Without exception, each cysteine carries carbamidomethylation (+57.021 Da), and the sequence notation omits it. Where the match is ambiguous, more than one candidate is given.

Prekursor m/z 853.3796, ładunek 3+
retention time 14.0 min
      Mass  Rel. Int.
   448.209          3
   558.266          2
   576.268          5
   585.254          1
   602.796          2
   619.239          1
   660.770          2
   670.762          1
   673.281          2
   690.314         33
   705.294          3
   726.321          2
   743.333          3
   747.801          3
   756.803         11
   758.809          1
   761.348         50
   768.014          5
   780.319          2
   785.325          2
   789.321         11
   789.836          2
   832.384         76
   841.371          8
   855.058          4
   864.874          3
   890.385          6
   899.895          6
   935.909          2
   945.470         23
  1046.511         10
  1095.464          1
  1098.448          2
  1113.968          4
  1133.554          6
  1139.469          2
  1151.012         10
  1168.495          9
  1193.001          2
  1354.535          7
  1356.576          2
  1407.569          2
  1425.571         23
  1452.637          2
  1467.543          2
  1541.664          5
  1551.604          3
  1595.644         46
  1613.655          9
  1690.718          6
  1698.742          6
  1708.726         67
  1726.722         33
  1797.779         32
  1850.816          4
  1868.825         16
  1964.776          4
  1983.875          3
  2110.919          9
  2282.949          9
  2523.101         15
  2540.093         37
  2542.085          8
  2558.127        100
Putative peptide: DAAPGTGHAGSDTSEASTIAANQDGTR, 0.90
Mods: none | Chemical formula: C100H160N34O45 | Calculated mass: 2557.1277 Da | Mass error: -4.2 ppm | Intensity explained: 79% | Bonds covered: 11 of 26 | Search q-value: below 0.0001 | Protein match: ABC transporter domain-containing protein (PDIGIT_LOCUS3732, A0A9W4U8C4) | Species: Periconia digitata | Order not shown by the fragments: D1-A3, P4-E15, D24-G25, T26-R27
Fragment matches: 448.209: y4 | 576.268: y5 +Q | 690.314: y6 +N | 761.348: y7 +A | 832.384: y8 +A | 945.470: y9 +I | 1046.511: y10 +T | 1133.554: y11 +S | 602.796: y12 2+ +A | 1151.012: y24 2+ | 1354.535: b15 | 1425.571: b16 +A | 756.803: b17 2+ +S | 1613.655: b18 +T | 1726.722: b19 +I | 1797.779: b20 +A | 1868.825: b21 +A | 2110.919: b23 +NQ | 2282.949: b25 +DG | 558.266: y5-H2O | 673.281: y6-NH3 | 743.333: y7-H2O | 1407.569: b16-H2O | 747.801: b17-H2O 2+ | 1595.644: b18-H2O | 1708.726: b19-H2O | 890.385: b20-H2O 2+ | 1850.816: b21-H2O | 1698.742: a19 | 2558.127: p

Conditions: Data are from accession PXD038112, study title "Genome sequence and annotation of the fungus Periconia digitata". The analysed material came from Periconia digitata. Sample conditions: strain: Y3 (CNCM I-4278); material: mycelium. The proteins underwent trypsin digestion. Source instrument: timsTOF Pro.